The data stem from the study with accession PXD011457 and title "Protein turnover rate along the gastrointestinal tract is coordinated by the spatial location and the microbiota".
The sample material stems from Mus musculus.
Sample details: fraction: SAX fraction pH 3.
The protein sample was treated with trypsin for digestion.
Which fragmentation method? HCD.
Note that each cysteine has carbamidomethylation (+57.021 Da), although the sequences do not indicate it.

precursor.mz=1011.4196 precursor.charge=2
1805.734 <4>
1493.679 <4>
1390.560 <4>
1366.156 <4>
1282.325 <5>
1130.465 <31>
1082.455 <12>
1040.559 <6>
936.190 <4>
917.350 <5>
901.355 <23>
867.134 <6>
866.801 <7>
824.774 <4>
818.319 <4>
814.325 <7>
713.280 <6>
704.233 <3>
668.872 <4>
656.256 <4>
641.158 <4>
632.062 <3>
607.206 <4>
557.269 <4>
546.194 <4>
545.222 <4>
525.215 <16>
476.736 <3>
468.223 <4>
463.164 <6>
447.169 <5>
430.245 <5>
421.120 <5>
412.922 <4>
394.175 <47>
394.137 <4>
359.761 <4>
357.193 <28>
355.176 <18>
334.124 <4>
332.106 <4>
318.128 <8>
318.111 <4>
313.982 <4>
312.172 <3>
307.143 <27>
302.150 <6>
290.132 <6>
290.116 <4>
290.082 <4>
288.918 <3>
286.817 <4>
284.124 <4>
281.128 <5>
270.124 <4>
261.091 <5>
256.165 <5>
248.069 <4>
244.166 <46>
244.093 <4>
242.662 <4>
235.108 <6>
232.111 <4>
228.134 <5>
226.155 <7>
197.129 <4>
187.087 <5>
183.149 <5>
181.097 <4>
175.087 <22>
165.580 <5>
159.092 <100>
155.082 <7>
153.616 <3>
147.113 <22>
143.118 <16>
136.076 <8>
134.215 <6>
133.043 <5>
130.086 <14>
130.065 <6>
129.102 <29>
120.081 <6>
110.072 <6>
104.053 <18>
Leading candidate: GLWM[Oxidation]ECVTQSTGMMSCK, 0.99
Chemical formula: C81H132N22O28S5
Calculated mass: 2020.8185 Da
Explained intensity: 53%
Backbone bonds with an ion: 10 of 16
Measured neutral mass: 2020.825 Da
Identified fragments: y1 at 147.113 | y2 at 307.143 | y3 at 394.175 | y4 at 525.215 | y5 at 656.256 | y6 at 713.280 | y7 at 814.325 | y8 at 901.355 | y10 at 1130.465 | b3 at 357.193 | y1-H2O at 129.102 | y1-NH3 at 130.086 | y2-NH3 at 290.116 | y15-H2O++ at 917.350 | a2 at 143.118 | int(SC) at 248.069 | int(EC) at 290.082 | int(WM[Oxidation]) at 334.124 | int(WM[Oxidation]E) at 463.164 | M immonium at 104.053 | C(cam) immonium at 133.043 | W immonium at 159.092